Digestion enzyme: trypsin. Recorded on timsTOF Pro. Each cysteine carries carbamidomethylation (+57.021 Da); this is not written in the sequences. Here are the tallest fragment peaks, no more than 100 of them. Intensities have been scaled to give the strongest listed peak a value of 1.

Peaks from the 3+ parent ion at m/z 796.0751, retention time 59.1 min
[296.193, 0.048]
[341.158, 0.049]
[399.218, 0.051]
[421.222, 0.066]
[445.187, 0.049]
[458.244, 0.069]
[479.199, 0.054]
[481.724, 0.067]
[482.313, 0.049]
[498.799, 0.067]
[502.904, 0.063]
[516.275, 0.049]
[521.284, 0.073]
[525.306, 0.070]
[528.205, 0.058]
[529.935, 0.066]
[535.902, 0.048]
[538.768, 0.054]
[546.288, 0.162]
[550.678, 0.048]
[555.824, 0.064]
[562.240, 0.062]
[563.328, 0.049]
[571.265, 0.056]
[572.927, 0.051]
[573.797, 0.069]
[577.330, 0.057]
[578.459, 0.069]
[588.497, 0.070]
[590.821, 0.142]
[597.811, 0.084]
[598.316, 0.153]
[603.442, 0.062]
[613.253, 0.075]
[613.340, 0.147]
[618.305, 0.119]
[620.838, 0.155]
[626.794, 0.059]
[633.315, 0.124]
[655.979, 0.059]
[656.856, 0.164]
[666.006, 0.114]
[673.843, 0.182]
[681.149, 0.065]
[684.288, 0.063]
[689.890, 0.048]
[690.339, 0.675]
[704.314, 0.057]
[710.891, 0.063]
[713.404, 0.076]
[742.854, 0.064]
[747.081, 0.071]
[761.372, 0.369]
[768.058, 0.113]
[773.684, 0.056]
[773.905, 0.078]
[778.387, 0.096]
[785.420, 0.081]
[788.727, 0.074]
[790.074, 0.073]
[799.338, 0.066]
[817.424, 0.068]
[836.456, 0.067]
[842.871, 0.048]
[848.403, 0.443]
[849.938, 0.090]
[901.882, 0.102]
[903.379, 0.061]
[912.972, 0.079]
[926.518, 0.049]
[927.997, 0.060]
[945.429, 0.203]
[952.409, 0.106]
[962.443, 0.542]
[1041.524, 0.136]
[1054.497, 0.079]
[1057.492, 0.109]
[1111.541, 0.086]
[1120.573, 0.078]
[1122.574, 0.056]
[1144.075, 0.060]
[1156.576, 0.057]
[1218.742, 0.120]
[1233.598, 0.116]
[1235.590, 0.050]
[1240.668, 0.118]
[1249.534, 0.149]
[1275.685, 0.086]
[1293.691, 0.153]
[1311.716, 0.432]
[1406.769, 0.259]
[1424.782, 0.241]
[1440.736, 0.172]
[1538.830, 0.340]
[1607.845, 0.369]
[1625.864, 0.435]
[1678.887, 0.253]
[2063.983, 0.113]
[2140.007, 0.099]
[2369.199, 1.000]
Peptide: VKLEPTN(+0.98)GISISAINSAGSGENVK (confidence 0.90)
Chemical formula: C101H172N28O38 | Precursor mass error: -14.8 ppm | Intensity explained: 49% | Cleavages seen: 13 of 23 | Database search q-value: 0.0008 | Observed mass: 2385.203 Da | Residues the ladder does not order: K2-G8, I9-S10, G20-V23
Peak identities: 481.724 = y10++; 546.288 = y5+; 571.265 = int(PTN(+0.98)GIS); 573.797 = y12++; 577.330 = b11++; 620.838 = b12++; 633.315 = y6+; 673.843 = y14++; 690.339 = y7+; 761.372 = y8+; 773.905 = y16++; 790.074 = precursor-H2O+++; 848.403 = y9+; 945.429 = y10-NH3+; 962.443 = y10+; 1111.541 = b23-H2O++; 1120.573 = b23++; 1144.075 = y23++; 1233.598 = y13+; 1240.668 = b12+; 1293.691 = b13-H2O+; 1311.716 = b13+; 1406.769 = b14-H2O+; 1424.782 = b14+; 1538.830 = b15+; 1607.845 = b16-H2O+; 1625.864 = b16+; 1678.887 = b17-H2O+